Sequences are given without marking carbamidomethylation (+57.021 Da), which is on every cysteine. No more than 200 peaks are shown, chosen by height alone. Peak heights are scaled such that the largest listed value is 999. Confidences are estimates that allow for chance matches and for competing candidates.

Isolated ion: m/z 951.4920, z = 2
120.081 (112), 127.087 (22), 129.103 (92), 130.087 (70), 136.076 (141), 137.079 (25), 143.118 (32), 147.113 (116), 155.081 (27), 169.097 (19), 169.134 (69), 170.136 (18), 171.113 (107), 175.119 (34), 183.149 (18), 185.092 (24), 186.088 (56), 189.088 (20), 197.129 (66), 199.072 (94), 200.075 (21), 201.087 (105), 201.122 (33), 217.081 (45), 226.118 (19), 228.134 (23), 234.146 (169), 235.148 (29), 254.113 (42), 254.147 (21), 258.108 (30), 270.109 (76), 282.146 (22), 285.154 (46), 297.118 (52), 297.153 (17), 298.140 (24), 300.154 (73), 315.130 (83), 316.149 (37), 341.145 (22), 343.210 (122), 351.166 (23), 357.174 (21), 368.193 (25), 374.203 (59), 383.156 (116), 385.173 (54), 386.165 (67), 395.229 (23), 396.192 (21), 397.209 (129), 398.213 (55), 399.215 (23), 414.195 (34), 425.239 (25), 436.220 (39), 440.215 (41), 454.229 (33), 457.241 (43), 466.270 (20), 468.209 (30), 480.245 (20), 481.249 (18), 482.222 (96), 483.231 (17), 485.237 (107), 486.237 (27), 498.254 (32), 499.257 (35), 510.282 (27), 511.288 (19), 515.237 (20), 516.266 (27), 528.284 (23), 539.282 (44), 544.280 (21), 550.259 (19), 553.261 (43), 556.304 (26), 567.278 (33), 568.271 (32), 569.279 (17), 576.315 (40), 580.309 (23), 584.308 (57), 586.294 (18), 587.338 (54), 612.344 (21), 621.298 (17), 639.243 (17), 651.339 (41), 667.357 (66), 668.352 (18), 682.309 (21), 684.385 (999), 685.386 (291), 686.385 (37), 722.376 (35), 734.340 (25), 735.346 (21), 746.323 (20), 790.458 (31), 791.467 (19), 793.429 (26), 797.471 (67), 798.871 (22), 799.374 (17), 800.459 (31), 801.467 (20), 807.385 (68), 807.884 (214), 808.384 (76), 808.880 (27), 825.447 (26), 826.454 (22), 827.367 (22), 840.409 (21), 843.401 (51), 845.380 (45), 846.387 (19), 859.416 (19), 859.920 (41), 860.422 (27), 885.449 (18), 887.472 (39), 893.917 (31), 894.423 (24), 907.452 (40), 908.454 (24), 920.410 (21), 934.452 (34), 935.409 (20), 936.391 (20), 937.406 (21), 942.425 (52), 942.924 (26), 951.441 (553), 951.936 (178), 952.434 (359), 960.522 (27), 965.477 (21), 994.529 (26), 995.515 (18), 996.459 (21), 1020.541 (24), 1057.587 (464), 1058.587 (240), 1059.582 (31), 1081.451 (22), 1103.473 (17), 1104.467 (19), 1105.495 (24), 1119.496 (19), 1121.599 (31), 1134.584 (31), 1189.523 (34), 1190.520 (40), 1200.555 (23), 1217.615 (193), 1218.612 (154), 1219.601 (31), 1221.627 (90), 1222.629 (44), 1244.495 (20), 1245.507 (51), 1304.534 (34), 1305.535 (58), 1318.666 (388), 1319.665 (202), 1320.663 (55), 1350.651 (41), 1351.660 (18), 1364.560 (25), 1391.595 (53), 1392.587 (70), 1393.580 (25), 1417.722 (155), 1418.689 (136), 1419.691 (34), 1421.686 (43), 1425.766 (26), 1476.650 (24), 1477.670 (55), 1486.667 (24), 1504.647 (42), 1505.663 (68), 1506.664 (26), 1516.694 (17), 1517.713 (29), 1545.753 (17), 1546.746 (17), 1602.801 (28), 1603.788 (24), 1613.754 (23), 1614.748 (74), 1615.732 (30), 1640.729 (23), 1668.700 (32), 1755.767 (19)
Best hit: VAEGQVTCPYLPPFPAR
Certainty: strong
Competing matches: nothing close
PTMs: only the fixed ones; Formula: C87H132N22O24S; Calculated mass: 1900.9506 Da; Mass error: +9.9 ppm; Cleavages seen: 13 of 16; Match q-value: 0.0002; From protein: Large ribosomal subunit protein mL38 (MRPL38, Q96DV4); Location: 245-261; Precursor neutral mass: 1900.969 Da
Fragment ions: 175.12 is y1, 343.21 is y3, 587.34 is y5, 684.39 is y6, 797.47 is y7, 960.52 is y8, 1057.59 is y9, 1217.62 is y10, 1318.67 is y11, 1417.72 is y12, 1602.80 is y14, 171.11 is b2, 300.15 is b3, 357.17 is b4, 485.24 is b5, 584.31 is b6, 845.38 is b8, 942.43 is b9, 1105.50 is b10, 667.36 is y6-NH3, 282.15 is b3-H2O, 468.21 is b5-NH3, 567.28 is b6-NH3, 827.37 is b8-H2O, 1200.56 is b11-H2O, 143.12 is a2, 457.24 is a5, 169.10 is internal-PA, 186.09 is internal-GQ, 201.09 is internal-AE, 201.12 is internal-VT, 228.13 is internal-QV, 258.11 is internal-AEG, 285.15 is internal-GQV, 297.12 is internal-EGQ-H2O, 315.13 is internal-EGQ, 386.17 is internal-AEGQ, 120.08 is imm. F, 136.08 is imm. Y, 137.08 is imm. Y 13C, 486.24 is b5 13C, 685.39 is y6 13C, 686.39 is y6 13C2, 846.39 is b8 13C, 1058.59 is y9 13C, 1059.58 is y9 13C2, 1218.61 is y10 13C, 1319.67 is y11 13C, 1320.66 is y11 13C2

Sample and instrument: The sample material stems from Homo sapiens. Proteolytic enzyme: trypsin. Data were collected with HCD fragmentation on LTQ Orbitrap.